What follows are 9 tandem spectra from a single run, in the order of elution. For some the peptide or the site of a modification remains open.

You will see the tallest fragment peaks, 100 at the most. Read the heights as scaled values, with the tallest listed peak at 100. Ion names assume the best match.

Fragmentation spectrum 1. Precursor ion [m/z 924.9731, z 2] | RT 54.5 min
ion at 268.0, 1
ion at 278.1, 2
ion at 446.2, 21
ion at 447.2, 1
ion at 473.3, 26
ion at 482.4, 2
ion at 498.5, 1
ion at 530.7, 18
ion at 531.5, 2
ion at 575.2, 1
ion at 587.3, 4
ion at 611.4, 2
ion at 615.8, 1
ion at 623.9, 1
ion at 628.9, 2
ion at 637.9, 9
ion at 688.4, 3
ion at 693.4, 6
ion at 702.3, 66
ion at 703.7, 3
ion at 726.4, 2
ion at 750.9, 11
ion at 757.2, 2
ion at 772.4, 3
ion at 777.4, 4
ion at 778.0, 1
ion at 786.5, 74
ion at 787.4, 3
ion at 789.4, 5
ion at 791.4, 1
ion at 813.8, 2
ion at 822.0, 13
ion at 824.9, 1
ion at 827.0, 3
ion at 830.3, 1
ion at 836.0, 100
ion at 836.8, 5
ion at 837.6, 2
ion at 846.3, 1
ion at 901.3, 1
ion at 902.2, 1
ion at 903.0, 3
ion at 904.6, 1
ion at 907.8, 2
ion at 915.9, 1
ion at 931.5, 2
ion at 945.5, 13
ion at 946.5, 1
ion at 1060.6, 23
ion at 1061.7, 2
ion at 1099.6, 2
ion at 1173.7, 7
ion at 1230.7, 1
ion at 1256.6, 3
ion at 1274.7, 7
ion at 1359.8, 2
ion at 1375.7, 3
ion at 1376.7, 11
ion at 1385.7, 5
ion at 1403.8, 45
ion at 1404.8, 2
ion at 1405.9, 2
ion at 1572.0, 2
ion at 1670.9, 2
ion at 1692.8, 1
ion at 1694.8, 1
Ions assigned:
ion	m/z
y2 +VC(cam)	278.1
y4 +PA	446.2
y7 +ITE	789.4
y10 +K(tmt)DD	1376.7
b3 +(tmt)-AGD	473.3
b5 +K(tmt)D	945.5
b6 +D	1060.6
b6^2+	530.7
b7 +I	1173.7
b7^2+	587.3
b8 +T	1274.7
b8^2+	637.9
b9 +E	1403.8
b9^2+	702.3
b10^2+ +P	750.9
b11 +A	1572.0
b11^2+	786.5
b12 +V	1670.9
b12^2+	836.0
y7-17	772.4
y10-17	1359.8
b8-18	1256.6
b9-18	1385.7
a9	1375.7
y4 isotope	447.2
b5 isotope	946.5
b6 isotope	1061.7
b9 isotope	1404.8
Possible sequences:
#1 (tmt)-AGDK(tmt)DDITEPAVC(cam) | almost certain
Monoisotopic mass: 1847.9341 Da

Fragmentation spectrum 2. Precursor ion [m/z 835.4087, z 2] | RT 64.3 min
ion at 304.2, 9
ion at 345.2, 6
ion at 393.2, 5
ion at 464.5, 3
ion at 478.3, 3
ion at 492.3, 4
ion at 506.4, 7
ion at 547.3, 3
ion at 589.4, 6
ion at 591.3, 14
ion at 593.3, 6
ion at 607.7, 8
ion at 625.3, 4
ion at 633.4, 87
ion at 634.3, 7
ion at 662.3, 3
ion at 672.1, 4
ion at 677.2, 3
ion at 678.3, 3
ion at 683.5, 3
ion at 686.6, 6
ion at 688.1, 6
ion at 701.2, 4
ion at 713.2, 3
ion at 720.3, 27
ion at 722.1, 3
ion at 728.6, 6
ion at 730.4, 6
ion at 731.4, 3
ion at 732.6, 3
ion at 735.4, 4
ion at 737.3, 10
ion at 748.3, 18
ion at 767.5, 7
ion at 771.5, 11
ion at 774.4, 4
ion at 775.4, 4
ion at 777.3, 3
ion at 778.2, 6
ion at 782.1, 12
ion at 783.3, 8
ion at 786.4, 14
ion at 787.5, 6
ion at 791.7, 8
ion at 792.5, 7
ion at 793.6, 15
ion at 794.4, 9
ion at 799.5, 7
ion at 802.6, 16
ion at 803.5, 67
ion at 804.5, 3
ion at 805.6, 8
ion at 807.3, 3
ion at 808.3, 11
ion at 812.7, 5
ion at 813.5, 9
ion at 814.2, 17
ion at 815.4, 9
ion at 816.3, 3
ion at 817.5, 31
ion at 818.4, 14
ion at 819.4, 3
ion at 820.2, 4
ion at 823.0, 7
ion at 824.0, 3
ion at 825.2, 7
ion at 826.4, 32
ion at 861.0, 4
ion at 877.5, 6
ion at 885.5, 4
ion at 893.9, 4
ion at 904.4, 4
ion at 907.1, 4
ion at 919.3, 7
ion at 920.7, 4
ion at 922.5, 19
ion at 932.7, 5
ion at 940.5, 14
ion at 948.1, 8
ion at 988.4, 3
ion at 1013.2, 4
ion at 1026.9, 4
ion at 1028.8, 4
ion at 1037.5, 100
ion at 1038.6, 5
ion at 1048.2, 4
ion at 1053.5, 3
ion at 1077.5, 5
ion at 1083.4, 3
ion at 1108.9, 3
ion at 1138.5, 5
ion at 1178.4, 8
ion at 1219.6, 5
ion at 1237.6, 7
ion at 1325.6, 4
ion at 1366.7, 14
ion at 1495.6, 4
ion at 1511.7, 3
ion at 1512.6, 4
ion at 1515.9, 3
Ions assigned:
ion	m/z
y2 +ER	304.2
y5 +TVE	633.4
y6 +N(deam)	748.3
y7 +E	877.5
y9 +SL	1077.5
y10 +T	1178.4
b1 +(tmt)-D	345.2
b2 +F	492.3
b3 +T	593.3
b5 +SL	793.6
b6 +E	922.5
b7 +N(deam)	1037.5
b8 +T	1138.5
b9 +V	1237.6
b10 +E	1366.7
b11 +E	1495.6
y6-18	730.4
b4-18	662.3
b5-18	775.4
b6-18	904.4
b9-18	1219.6
precursor-18^2+	826.4
y5 isotope	634.3
b5 isotope	794.4
b7 isotope	1038.6
Possible sequences:
#1 (tmt)-DFTSLEN(deam)TVEER | almost certain
Monoisotopic mass: 1668.8046 Da

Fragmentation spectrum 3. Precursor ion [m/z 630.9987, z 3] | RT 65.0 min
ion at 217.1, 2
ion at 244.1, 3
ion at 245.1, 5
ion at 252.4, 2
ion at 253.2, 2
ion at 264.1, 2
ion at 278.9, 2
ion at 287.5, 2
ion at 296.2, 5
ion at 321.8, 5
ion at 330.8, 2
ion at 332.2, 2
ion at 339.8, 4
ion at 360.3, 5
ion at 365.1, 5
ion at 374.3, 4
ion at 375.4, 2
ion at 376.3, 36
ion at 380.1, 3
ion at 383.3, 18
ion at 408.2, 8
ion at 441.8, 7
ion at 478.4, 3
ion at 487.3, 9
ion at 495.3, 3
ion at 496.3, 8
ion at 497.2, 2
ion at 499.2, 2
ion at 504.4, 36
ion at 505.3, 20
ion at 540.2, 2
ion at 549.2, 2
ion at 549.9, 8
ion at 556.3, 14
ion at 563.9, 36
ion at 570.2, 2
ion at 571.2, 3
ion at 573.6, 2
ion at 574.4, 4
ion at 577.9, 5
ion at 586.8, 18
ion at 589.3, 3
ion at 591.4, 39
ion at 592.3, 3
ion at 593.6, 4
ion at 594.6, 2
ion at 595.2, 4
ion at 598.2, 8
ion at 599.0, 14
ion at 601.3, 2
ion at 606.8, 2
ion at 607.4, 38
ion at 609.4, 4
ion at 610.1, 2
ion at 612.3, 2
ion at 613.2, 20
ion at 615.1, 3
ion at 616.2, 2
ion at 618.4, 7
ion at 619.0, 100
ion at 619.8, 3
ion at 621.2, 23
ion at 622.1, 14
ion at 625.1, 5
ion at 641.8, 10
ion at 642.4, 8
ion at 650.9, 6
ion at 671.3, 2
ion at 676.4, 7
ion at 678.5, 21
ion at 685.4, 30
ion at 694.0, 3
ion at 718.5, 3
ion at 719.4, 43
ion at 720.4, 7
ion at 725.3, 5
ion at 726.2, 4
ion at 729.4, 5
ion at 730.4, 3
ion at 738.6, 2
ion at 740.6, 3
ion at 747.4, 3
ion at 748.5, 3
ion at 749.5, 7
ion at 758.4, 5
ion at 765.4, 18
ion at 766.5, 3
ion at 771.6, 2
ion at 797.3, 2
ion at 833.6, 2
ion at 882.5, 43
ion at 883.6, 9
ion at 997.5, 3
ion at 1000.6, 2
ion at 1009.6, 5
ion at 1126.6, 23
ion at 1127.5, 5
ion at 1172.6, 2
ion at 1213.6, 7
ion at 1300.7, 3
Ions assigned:
ion	m/z
y1 +K(tmt)	376.3
y2 +Q	504.4
y3 +S	591.4
y4 +S	678.5
y5 +S	765.4
y5^2+	383.3
y7 +N(deam)E	1009.6
y8 +Y	1172.6
y8^2+	586.8
b3 +(tmt)-INV	556.3
b4 +Y	719.4
b5 +Y	882.5
b6 +N(deam)	997.5
b7 +E	1126.6
b7^2+	563.9
b8 +S	1213.6
b8^2+	607.4
b9 +S	1300.7
b9^2+	650.9
b11^2+ +SQ	758.4
y2-17	487.3
y3-17	574.4
y5-18	747.4
b8-18^2+	598.2
b9-18^2+	641.8
b10-18^2+	685.4
y3 isotope	592.3
b4 isotope	720.4
y5 isotope	766.5
b5 isotope	883.6
b7 isotope	1127.5
Possible sequences:
#1 (tmt)-INVYYN(deam)ESSSQK(tmt) | almost certain
Monoisotopic mass: 1889.9777 Da

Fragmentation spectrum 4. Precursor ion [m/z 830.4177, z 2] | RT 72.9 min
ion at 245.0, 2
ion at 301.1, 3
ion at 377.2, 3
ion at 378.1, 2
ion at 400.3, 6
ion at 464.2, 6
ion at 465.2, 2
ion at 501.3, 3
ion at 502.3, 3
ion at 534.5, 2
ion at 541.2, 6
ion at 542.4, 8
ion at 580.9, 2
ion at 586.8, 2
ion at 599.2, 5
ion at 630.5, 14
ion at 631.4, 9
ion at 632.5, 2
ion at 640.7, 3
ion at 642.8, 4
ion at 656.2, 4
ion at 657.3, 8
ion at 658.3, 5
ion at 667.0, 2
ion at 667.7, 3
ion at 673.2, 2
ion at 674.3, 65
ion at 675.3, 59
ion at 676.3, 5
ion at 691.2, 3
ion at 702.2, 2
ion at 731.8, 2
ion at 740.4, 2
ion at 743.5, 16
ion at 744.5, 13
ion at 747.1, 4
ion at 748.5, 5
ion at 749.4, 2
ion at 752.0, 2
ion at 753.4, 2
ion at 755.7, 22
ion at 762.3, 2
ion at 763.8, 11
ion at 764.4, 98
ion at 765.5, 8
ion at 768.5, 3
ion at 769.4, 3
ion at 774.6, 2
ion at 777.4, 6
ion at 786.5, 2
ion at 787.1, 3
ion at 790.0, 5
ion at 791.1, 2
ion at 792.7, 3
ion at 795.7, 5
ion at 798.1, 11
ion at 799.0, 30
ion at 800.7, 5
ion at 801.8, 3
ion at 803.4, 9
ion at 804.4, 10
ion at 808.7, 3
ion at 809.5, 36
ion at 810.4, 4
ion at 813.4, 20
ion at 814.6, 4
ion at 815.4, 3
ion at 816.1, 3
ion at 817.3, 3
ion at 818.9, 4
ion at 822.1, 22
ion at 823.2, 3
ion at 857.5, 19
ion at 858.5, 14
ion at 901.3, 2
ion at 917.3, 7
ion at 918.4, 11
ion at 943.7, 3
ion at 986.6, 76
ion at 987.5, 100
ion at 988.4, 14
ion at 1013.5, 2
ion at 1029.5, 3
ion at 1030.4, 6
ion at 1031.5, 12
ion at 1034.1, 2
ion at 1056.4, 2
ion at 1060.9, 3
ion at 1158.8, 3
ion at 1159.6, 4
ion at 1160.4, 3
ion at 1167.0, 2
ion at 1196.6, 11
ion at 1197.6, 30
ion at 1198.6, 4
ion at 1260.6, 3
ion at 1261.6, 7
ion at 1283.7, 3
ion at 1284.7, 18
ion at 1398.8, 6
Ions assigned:
ion	m/z
y3 +NED	377.2
y4 +S	464.2
y6 +PL	674.3
y7 +E	803.4
y8 +N	917.3
y9 +L	1030.4
y10 +E	1159.6
y11 +T	1260.6
b2 +(tmt)-AV	400.3
b3 +T	501.3
b4 +E	630.5
b5 +L	743.5
b6 +N	857.5
b7 +E	986.6
b9 +PL	1196.6
b10 +S	1283.7
y6-18	656.2
y6-17	657.3
y9-17	1013.5
y4 isotope	465.2
y10 isotope	1160.4
Possible sequences:
#1 (tmt)-AVTELNEPLSNED | almost certain
Monoisotopic mass: 1658.8202 Da

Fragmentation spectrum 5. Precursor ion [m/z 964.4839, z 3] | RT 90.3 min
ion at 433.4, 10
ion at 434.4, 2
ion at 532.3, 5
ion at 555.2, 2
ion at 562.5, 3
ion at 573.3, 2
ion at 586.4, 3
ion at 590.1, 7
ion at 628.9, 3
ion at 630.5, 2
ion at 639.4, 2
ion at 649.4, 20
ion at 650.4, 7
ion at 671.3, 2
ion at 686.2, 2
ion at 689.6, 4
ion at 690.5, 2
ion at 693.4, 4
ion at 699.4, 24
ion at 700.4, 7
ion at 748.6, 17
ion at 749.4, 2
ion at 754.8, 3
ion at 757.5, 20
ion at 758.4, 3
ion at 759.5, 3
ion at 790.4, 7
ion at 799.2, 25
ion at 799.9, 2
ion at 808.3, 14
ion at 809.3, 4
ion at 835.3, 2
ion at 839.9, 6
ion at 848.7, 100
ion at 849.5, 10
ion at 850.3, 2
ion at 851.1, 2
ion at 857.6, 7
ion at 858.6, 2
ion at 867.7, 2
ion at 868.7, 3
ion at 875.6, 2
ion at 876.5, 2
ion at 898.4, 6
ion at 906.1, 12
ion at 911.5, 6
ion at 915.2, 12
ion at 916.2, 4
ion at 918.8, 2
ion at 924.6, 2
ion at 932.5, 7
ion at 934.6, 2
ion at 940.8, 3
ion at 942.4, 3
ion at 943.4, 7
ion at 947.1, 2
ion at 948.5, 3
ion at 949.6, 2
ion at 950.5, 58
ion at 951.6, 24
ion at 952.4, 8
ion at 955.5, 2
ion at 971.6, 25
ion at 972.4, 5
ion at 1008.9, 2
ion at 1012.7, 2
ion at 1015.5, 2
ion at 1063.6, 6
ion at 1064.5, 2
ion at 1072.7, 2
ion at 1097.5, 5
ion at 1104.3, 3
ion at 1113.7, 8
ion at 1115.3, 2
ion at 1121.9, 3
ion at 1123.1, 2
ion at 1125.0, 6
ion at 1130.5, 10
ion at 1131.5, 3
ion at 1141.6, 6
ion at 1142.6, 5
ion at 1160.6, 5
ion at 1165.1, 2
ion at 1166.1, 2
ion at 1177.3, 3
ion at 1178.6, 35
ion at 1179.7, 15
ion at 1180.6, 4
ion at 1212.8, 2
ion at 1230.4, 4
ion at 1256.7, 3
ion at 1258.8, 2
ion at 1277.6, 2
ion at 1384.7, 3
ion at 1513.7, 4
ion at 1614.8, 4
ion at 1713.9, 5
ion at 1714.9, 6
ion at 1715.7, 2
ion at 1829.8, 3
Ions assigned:
ion	m/z
y2 +GK(tmt)	433.4
y4 +SE	649.4
y7 +N(deam)SV	950.5
y8 +I	1063.6
y9 +D	1178.6
b3 +(tmt)-LEN	586.4
b4 +L	699.4
b6 +PD	911.5
b8 +TE	1141.6
b9 +D	1256.7
b10 +Q	1384.7
b11 +E	1513.7
b11^2+	757.5
b12 +T	1614.8
b12^2+	808.3
b13 +V	1713.9
b13^2+	857.6
b14^2+ +D	915.2
b15^2+ +I	971.6
y7-18	932.5
y9-18	1160.6
b12-18^2+	799.2
b13-18^2+	848.7
b14-18^2+	906.1
y5 or b11-18^2+	748.6
y2 isotope	434.4
y4 isotope	650.4
b4 isotope	700.4
y7 isotope	951.6
y8 isotope	1064.5
y9 isotope	1179.7
b13 isotope	1714.9
Possible sequences:
#1 (tmt)-LENLPDTEDQETVDIN(deam)SVSEGK(tmt) | almost certain
Monoisotopic mass: 2890.4337 Da

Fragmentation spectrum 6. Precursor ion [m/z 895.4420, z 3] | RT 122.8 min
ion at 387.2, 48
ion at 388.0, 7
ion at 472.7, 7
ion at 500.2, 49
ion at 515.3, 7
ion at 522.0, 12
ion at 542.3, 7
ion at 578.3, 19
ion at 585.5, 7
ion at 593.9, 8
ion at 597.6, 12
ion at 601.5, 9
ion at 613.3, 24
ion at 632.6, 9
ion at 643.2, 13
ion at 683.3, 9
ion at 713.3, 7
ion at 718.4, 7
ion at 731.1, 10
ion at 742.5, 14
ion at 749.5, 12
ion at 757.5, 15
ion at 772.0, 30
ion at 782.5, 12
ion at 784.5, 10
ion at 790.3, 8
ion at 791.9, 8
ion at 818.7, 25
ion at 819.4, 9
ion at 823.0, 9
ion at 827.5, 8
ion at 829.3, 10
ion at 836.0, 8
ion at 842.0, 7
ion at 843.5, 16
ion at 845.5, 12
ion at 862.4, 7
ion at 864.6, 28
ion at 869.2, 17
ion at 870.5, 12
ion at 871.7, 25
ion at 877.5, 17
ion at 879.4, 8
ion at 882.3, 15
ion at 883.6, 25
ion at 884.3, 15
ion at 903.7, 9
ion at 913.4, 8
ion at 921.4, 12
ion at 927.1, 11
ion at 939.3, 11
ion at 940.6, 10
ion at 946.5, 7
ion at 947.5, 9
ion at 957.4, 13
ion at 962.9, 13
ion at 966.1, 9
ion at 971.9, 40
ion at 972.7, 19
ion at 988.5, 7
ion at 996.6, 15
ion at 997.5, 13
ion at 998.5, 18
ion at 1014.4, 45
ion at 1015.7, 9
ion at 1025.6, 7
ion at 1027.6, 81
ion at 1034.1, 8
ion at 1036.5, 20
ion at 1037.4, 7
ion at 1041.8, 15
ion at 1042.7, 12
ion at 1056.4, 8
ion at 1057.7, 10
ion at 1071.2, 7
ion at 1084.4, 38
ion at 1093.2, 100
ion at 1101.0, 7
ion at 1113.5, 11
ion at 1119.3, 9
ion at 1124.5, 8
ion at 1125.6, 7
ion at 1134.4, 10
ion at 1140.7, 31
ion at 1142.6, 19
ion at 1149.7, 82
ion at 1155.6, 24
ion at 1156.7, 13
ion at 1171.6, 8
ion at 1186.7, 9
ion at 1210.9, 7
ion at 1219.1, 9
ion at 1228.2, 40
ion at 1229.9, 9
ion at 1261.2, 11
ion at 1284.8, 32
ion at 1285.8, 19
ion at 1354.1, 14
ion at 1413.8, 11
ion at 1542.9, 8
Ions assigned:
ion	m/z
y3 +N(-nh3)DR	387.2
y4 +I	500.2
y5 +L	613.3
y6 +E	742.5
y7 +T	843.5
y8 +N	957.4
y9 +G	1014.4
y10 +Q	1142.6
y20^2+	1171.6
b3 +(tmt)-IAQ	542.3
b5 +LE	784.5
b6 +E	913.4
b8 +EL	1155.6
b9 +E	1284.8
b10 +E	1413.8
b11 +E	1542.9
b11^2+	772.0
b12^2+ +Q	836.0
b13^2+ +G	864.6
b14^2+ +N	921.4
b15^2+ +T	971.9
b16^2+ +E	1036.5
b17^2+ +L	1093.2
b18^2+ +I	1149.7
b7-17	1025.6
b16-18^2+	1027.6
b18-18^2+	1140.7
y3 isotope	388.0
b8 isotope	1156.7
b9 isotope	1285.8
Possible sequences:
#1 (tmt)-IAQLEEELEEEQGNTELIN(-nh3)DR | more likely than not

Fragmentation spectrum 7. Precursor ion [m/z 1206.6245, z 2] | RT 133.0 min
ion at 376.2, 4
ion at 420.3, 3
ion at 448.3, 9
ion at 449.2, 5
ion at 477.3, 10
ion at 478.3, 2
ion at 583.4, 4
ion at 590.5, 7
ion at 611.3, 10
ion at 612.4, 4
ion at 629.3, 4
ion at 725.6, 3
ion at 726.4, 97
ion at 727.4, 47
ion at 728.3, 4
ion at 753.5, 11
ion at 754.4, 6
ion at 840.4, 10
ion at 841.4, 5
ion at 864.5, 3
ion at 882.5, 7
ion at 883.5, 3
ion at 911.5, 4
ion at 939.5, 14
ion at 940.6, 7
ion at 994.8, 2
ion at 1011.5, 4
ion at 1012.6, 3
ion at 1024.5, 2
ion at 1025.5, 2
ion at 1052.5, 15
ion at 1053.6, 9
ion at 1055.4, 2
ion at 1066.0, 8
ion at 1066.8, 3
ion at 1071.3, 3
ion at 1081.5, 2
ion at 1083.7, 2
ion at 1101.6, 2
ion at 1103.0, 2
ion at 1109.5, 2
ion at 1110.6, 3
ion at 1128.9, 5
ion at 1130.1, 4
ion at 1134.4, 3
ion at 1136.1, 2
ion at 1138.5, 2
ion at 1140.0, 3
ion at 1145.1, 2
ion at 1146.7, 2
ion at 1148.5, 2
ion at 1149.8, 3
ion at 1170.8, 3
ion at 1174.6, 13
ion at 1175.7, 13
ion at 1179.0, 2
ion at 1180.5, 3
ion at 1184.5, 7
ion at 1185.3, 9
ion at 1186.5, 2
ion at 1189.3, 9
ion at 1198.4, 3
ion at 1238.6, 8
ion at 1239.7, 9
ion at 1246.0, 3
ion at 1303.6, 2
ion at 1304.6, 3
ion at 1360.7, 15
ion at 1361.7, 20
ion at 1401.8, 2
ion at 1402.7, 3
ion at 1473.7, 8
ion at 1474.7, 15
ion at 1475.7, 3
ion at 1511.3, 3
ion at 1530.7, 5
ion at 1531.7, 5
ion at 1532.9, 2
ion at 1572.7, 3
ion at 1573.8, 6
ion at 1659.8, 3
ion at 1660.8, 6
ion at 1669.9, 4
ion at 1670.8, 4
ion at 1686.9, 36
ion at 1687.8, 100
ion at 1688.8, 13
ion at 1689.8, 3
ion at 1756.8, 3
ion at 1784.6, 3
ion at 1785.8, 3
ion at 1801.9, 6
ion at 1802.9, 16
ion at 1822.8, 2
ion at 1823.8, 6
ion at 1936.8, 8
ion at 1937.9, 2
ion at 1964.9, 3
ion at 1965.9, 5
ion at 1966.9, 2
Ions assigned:
ion	m/z
y1 +K(tmt)	376.2
y2 +T	477.3
y3 +I	590.5
y4 +Y	753.5
y5 +E	882.5
y6 +E	1011.5
y7 +Y	1174.6
y9 +GE	1360.7
y10 +L	1473.7
y12 +NV	1686.9
y13 +N(deam)	1801.9
y14 +Y	1964.9
b2 +(tmt)-AF	448.3
b3 +Y	611.3
b4 +N(deam)	726.4
b5 +N	840.4
b6 +V	939.5
b7 +L	1052.5
b9 +GE	1238.6
b10 +Y	1401.8
b11 +E	1530.7
b12 +E	1659.8
b13 +Y	1822.8
y5-18	864.5
y12-17	1669.9
a2	420.3
a3	583.4
a6	911.5
a7	1024.5
y2 isotope	478.3
b3 isotope	612.4
b4 isotope	727.4
y4 isotope	754.4
b5 isotope	841.4
y5 isotope	883.5
b6 isotope	940.6
y6 isotope	1012.6
b7 isotope	1053.6
b11 isotope	1531.7
y12-17 isotope	1670.8
Possible sequences:
#1 (tmt)-AFYN(deam)NVLGEYEEYITK(tmt) | highly likely
#2 (tmt)-AFYNN(deam)VLGEYEEYITK(tmt) | less likely
These differ only in where the modification sits.
Monoisotopic mass: 2411.2302 Da

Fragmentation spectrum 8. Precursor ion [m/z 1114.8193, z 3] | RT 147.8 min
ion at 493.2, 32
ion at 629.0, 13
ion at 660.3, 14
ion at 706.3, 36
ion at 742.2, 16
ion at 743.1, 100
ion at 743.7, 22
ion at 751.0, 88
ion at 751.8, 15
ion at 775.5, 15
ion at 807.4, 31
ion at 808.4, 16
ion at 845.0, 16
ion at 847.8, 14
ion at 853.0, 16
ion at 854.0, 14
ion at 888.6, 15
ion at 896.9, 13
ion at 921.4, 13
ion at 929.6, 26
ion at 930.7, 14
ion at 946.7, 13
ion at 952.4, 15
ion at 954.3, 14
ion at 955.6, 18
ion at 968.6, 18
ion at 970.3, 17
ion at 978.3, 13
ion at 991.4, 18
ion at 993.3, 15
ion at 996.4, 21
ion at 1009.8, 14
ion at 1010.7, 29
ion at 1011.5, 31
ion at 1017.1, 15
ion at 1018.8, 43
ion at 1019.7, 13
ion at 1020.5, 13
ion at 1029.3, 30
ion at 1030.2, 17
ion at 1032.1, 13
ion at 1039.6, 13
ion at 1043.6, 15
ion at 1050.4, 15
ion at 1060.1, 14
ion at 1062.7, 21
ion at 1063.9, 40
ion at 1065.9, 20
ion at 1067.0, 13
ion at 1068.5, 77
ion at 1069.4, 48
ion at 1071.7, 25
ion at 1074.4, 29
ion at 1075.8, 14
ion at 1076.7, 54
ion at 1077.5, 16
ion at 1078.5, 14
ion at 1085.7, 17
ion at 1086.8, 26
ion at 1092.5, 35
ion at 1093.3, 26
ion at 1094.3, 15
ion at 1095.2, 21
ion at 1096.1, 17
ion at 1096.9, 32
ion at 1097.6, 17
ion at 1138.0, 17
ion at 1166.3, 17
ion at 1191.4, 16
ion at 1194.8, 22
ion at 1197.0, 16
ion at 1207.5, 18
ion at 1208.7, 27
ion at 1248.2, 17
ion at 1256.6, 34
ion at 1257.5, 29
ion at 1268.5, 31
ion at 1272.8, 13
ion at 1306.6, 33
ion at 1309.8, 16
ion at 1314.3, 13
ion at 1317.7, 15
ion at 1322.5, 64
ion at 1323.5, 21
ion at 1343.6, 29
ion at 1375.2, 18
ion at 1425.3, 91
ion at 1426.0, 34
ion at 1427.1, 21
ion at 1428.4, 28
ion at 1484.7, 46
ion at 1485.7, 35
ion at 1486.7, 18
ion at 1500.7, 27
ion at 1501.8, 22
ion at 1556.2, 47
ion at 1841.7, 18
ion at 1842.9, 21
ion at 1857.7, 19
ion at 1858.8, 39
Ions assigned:
ion	m/z
y4	493.2
y6 +NV	706.3
y7 +T	807.4
y9 +GF	1011.5
y10 +G	1068.5
y14	1500.7
y14^2+	751.0
y16^2+ +GF	853.0
y19^2+ +PFS	1018.8
b4	660.3
b9	1191.4
b10 +D	1306.6
b15^2+	921.4
b18^2+ +PMG	1063.9
b20^2+ +M(ox)G	1166.3
b21^2+ +G	1194.8
b25^2+	1425.3
b23-18^2+	1309.8
y18^2+ or b16^2+	970.3
y7 isotope	808.4
y10 isotope	1069.4
y14 isotope	1501.8
Possible sequences:
#1 (tmt)-N(deam)GEEGMDIDDPFSGFPMGM(ox)GGFTNVNFGR isolated at M+1 | highly likely
Monoisotopic mass: 3340.4314 Da

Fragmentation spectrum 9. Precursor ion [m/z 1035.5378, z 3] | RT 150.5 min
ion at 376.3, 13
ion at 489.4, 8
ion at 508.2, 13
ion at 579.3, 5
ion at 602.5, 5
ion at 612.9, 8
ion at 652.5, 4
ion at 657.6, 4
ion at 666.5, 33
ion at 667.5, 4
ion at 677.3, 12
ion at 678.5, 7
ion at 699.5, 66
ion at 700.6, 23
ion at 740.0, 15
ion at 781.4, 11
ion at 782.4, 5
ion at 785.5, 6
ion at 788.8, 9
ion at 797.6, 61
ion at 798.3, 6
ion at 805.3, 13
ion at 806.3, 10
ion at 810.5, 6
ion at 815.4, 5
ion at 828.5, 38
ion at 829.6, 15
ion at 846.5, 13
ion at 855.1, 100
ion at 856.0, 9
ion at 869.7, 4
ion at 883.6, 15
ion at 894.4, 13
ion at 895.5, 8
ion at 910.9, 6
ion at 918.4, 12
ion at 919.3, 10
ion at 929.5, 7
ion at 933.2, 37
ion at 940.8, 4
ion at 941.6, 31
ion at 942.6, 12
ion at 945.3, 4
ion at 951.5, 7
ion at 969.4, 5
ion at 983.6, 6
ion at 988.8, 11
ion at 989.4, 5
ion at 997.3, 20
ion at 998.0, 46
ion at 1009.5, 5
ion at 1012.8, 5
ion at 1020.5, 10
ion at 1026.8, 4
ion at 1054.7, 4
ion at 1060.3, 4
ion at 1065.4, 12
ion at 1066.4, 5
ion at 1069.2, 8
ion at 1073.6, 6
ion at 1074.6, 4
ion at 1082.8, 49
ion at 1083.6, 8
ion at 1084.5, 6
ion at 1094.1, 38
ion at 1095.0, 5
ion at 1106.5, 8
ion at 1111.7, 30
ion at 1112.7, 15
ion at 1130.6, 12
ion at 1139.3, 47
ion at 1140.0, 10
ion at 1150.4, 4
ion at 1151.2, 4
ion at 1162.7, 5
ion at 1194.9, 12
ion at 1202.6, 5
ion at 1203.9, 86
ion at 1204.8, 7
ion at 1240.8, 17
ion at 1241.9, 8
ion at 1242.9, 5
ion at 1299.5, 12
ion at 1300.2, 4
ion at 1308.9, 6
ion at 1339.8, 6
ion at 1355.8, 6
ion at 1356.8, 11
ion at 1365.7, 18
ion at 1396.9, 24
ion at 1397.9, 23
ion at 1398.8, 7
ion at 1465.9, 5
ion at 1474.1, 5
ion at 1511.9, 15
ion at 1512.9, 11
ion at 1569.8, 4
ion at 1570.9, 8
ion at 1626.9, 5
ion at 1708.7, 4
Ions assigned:
ion	m/z
y1 +K(tmt)	376.3
y2 +L	489.4
y3 +L	602.5
y4 +P	699.5
y5 +E	828.5
y6 +I	941.6
y7 +L	1054.7
y8 +G	1111.7
y9 +E	1240.8
y10 +V	1339.8
y11 +G	1396.9
y12 +N(deam)	1511.9
y13 +D	1626.9
y16^2+ +HEF	1020.5
y19^2+ +LGN	1162.7
b2 +(tmt)-YD	508.2
b3 +A	579.3
b5 +MA	781.4
b6 +L	894.4
b7 +G	951.5
b8 +N	1065.4
b9 +H	1202.6
b10^2+ +E	666.5
b11^2+ +F	740.0
b12^2+ +D	797.6
b13 +N(deam)	1708.7
b13^2+	855.1
b14^2+ +G	883.6
b15^2+ +V	933.2
b16^2+ +E	997.3
b18^2+ +GL	1082.8
b19^2+ +I	1139.3
b20^2+ +E	1203.9
y5-18	810.5
b18-18^2+	1073.6
b12-17^2+ or b12-18^2+	788.8
y22^2+ or b22-18^2+	1299.5
y4 isotope	700.6
b5 isotope	782.4
y5 isotope	829.6
b6 isotope	895.5
y6 isotope	942.6
b8 isotope	1066.4
y8 isotope	1112.7
y9 isotope	1241.9
y11 isotope	1397.9
y12 isotope	1512.9
Possible sequences:
#1 (tmt)-YDAMALGNHEFDN(deam)GVEGLIEPLLK(tmt) | almost certain
Monoisotopic mass: 3103.5942 Da

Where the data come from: The sample analysed here came from Homo sapiens. Sample conditions: fraction: 5. The peptides come from proteins digested with trypsin. Mass spectrometer: Orbitrap Fusion Lumos. Fragmentation method: CID. Low-resolution MS/MS; allow 0.5 m/z on fragment masses.